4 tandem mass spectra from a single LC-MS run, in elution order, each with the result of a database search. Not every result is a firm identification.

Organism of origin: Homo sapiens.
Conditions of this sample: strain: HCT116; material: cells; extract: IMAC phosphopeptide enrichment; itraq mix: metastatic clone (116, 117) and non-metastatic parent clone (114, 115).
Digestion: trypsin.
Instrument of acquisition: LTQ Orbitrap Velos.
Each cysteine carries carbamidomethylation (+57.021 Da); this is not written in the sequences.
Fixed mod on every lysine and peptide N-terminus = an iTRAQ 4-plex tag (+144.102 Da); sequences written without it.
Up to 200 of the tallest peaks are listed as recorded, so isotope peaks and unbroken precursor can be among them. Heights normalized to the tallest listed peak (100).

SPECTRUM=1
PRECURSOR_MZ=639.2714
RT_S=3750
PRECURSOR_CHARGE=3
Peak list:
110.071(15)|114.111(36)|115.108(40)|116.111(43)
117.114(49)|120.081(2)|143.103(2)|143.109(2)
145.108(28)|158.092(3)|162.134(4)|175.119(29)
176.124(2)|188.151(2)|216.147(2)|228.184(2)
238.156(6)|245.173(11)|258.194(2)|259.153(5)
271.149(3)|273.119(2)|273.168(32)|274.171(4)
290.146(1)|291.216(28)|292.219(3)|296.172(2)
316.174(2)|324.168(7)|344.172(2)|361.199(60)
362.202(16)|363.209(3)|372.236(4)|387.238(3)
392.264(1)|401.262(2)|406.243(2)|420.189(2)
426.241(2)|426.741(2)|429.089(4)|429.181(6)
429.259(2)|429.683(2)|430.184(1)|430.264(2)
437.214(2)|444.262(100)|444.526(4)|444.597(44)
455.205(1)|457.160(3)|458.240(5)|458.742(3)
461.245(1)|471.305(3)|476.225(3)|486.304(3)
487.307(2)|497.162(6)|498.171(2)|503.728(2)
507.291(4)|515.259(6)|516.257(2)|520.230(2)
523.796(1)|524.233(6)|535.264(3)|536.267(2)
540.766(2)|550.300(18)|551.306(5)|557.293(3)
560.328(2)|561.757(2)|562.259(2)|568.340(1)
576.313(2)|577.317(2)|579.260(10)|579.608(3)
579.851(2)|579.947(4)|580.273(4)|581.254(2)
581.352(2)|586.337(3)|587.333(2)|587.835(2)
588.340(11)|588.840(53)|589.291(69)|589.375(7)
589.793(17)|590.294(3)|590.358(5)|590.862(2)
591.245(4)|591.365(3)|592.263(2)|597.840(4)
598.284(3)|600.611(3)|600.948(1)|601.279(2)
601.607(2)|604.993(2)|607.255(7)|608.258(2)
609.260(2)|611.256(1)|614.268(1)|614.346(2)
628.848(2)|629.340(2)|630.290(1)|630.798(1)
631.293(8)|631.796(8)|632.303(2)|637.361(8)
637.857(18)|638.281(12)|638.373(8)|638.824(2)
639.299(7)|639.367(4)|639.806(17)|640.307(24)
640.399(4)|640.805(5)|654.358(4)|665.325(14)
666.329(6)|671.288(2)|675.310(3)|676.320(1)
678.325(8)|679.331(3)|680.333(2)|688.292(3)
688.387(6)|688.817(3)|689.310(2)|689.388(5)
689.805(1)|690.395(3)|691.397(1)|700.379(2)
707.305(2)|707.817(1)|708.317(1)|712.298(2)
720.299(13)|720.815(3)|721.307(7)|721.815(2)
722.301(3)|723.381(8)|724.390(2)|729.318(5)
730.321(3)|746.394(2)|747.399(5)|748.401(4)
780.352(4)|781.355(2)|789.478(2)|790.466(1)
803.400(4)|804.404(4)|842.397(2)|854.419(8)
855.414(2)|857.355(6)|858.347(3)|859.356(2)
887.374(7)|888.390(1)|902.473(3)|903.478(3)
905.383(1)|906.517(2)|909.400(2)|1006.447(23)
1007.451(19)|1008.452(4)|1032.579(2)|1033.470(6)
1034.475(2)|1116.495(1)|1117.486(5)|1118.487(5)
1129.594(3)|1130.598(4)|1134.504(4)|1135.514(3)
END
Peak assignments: y1 +R (175.12), y2 +W (361.20), y3 +D (476.23), y5 +ED (720.30), y6 +H (857.36), y6++ (429.18), b1 +A (216.15), b4 +M(+15.99)SE (579.26), b5 +V (678.33), y1-NH3 (158.09), y2-NH3 (344.17), y8-H3PO4++ (520.23), b4-CH4SO (515.26), b12-H3PO4++ (729.32), a1 (188.15), Imm-H (110.07), intact tag (145.11), tag reporter (114.11), tag reporter (115.11), tag reporter (116.11), tag reporter (117.11), y1 isotope (176.12), y2 isotope (362.20), y2 2nd isotope (363.21), y6++ isotope (429.68), y6++ 2nd isotope (430.18), b5 isotope (679.33), b5 2nd isotope (680.33), y5 isotope (721.31)
Assignment: AM(+15.99)SEVTS(+79.97)LHEDDWR
Estimated probability: 65%
Close rivals: AM(+15.99)SEVT(+79.97)SLHEDDWR 35%
Localization is not certain.

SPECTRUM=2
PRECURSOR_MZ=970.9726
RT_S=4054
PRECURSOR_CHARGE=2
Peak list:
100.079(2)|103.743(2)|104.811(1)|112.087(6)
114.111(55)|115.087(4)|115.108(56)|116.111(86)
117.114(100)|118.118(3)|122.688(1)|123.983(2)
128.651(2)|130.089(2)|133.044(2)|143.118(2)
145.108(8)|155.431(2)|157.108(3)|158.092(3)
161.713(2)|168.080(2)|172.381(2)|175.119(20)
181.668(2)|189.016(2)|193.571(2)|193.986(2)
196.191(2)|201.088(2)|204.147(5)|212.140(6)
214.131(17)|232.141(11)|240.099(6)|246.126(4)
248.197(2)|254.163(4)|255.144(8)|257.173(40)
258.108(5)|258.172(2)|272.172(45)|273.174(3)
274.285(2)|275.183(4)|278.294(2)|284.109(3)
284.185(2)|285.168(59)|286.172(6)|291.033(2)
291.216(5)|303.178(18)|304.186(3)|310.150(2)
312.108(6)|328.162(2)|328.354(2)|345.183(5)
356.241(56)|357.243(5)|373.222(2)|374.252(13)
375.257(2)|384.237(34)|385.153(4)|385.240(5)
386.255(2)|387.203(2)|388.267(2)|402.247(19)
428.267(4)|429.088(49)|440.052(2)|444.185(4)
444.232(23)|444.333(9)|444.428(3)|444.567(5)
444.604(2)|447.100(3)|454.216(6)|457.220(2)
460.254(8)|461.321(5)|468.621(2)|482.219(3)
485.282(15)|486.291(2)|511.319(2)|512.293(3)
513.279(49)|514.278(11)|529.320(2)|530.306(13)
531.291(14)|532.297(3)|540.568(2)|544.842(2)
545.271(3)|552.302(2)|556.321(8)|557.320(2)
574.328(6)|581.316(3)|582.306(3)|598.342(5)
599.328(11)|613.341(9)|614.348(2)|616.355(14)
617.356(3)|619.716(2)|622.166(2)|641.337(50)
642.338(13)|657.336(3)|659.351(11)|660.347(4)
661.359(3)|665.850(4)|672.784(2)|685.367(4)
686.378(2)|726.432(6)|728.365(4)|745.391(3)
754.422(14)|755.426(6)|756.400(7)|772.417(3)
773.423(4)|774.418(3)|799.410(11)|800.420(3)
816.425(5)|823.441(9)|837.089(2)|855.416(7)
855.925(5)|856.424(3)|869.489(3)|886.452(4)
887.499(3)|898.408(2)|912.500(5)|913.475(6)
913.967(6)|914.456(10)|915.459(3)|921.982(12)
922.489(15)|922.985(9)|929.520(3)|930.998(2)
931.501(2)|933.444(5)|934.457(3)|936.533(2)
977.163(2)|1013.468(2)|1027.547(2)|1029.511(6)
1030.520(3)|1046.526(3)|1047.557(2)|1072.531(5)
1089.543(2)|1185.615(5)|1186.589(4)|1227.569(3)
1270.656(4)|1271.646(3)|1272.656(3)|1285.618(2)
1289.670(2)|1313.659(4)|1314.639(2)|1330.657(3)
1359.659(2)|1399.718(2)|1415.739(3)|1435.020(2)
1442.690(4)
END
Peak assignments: y1 +R (175.12), y2 +P (272.17), y3 +R (428.27), y4 +T (529.32), y5 +S (616.36), y6 +E (745.39), y7 +A (816.43), y8 +L (929.52), y9 +C (1089.54), y9++ (545.27), y11++ +QL (665.85), b1 +S(+79.97) (312.11), b3 +AV (482.22), y1-H2O (157.11), y1-NH3 (158.09), y2-H2O (254.16), y2-NH3 (255.14), y4-H2O (511.32), y4-NH3 (512.29), y5-H2O (598.34), y5-NH3 (599.33), y6-NH3 (728.37), y7-NH3 (799.41), y8-NH3 (912.50), y9-NH3 (1072.53), y10-NH3 (1185.62), y11-NH3 (1313.66), y11-NH3++ (657.34), y12-NH3 (1442.69), b2-H3PO4 (285.17), b3-H3PO4 (384.24), b4-H3PO4 (513.28), b5-H3PO4 (641.34), b6-H3PO4 (754.42), b7-H3PO4 (914.46), b8-H3PO4 (1027.55), b11-H3PO4 (1314.64), a1 (284.11), a3 (454.22), p-H3PO4++ (921.98), int. AE (201.09), int. EQ-H2O (240.10), int. EQ (258.11), int. LCL (387.20), Imm-R-NH3 (112.09), Imm-C(cam) (133.04), intact tag (145.11), tag reporter (114.11), tag reporter (115.11), tag reporter (116.11), tag reporter (117.11), tag reporter isotope (118.12), y2 isotope (273.17), b2-H3PO4 isotope (286.17), b3-H3PO4 isotope (385.24), b4-H3PO4 isotope (514.28), y5 isotope (617.36), b5-H3PO4 isotope (642.34), b6-H3PO4 isotope (755.43), y7-NH3 isotope (800.42), b7-H3PO4 isotope (915.46), p-H3PO4++ isotope (922.49), p-H3PO4++ 2nd isotope (922.99)
Assignment: S(+79.97)AVEQLCLAESTRPR
Estimated probability: 99%

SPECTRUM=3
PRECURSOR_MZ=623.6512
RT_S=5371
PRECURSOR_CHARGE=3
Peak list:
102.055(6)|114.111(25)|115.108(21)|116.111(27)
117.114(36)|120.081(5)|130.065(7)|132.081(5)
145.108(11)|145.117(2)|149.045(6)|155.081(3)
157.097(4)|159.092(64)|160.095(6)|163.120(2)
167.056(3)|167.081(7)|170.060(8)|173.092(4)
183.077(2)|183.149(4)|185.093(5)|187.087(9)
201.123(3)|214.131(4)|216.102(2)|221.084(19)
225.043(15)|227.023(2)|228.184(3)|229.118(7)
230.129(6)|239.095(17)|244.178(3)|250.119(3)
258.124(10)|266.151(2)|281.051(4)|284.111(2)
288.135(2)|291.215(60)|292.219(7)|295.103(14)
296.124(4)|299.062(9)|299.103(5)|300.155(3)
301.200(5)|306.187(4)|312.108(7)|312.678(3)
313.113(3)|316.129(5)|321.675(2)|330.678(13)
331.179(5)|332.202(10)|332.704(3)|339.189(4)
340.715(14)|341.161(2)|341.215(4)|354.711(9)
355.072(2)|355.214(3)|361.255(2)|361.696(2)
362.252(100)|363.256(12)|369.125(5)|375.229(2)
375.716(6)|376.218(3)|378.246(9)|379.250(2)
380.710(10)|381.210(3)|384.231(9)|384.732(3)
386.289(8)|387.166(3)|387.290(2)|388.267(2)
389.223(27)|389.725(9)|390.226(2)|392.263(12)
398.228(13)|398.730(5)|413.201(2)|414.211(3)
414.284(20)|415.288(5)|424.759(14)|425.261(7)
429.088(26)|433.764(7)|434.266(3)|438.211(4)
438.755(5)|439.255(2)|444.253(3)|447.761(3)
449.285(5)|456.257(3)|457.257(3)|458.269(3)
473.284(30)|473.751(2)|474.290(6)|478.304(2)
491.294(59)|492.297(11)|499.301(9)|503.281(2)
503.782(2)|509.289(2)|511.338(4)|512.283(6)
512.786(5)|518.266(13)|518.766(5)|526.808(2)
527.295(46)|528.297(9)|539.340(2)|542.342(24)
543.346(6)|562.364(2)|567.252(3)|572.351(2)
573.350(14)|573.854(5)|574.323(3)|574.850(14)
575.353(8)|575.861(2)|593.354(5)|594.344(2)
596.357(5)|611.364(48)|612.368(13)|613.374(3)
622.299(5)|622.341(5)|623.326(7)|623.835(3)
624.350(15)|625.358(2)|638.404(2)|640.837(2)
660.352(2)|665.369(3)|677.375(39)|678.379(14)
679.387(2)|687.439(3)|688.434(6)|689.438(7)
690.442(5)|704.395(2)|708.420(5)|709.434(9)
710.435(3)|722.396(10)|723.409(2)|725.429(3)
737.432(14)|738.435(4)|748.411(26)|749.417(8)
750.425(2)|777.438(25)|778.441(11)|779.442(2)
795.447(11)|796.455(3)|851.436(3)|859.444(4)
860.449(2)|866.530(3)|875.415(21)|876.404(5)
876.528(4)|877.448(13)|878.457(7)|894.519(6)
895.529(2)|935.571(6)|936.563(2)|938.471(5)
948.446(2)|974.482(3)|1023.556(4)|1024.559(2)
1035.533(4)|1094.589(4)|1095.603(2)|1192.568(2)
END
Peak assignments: y1 +K (291.22), y2 +A (362.25), y3 +E (491.29), y4 +W (677.38), y4++ (339.19), y5 +A (748.41), y6 +E (877.45), b1 +V (244.18), b2 +G (301.20), b3 +L (414.28), b4 +Q (542.34), b10 (1192.57), y3-H2O (473.28), y4-NH3 (660.35), y4-NH3++ (330.68), y6-H2O (859.44), b5-H3PO4 (611.36), b6-H3PO4 (708.42), b7-H3PO4 (795.45), b7-H2O (875.42), b7-NH3 (876.40), b8-H3PO4 (894.52), b8-H2O (974.48), b9-H3PO4 (1023.56), b10-H3PO4 (1094.59), a3 (386.29), int. PS-CO (157.10), int. PS-H2O (167.08), int. PS (185.09), int. VE-CO (201.12), int. VE (229.12), int. AW-CO (230.13), int. AW (258.12), int. WE-CO (288.14), int. VEA (300.16), int. WE (316.13), int. EAW (387.17), int. PSVE (413.20), Imm-E (102.06), Imm-W (159.09), intact tag (145.11), tag reporter (114.11), tag reporter (115.11), tag reporter (116.11), tag reporter (117.11), Imm-W isotope (160.10), y1 isotope (292.22), y4-NH3++ isotope (331.18), y2 isotope (363.26), a3 isotope (387.29), b3 isotope (415.29), y3-H2O isotope (474.29), y3 isotope (492.30), b4 isotope (543.35), b5-H3PO4 isotope (612.37), b5-H3PO4 2nd isotope (613.37), y4 isotope (678.38), y4 2nd isotope (679.39), y5 isotope (749.42), y5 2nd isotope (750.43), b7-H3PO4 isotope (796.46), y6-H2O isotope (860.45), y6 isotope (878.46), b8-H3PO4 isotope (895.53), b9-H3PO4 isotope (1024.56)
Assignment: VGLQS(+79.97)PSVEAWEAK
Estimated probability: 99%

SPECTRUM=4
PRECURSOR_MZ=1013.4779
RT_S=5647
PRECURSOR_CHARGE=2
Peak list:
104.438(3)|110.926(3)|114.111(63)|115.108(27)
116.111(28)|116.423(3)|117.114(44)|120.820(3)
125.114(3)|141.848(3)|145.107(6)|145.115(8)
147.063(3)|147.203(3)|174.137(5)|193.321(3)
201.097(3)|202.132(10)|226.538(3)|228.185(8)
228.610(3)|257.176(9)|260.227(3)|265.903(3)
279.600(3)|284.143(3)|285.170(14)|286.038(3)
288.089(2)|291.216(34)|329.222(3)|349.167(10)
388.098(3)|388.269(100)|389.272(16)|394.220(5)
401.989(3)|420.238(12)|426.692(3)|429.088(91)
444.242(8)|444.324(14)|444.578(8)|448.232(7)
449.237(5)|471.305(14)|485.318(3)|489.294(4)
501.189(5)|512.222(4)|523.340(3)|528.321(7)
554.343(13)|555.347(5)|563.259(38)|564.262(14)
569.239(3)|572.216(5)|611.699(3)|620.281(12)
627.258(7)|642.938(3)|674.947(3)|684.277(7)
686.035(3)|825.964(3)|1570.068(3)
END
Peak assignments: y1 +K (291.22), y2 +P (388.27), b1 +G (202.13), b2 +M(+15.99) (349.17), b3 +Y (512.22), b4 +D (627.26), b5 +G (684.28), y3-H3PO4 (471.31), b2-CH4SO (285.17), b3-CH4SO (448.23), b4-CH4SO (563.26), b5-CH4SO (620.28), a1 (174.14), tag reporter (114.11), tag reporter (115.11), tag reporter (116.11), tag reporter (117.11), y2 isotope (389.27), b4-CH4SO isotope (564.26)
Assignment: GM(+15.99)YDGPVFDLTTT(+79.97)PK
Estimated probability: 95%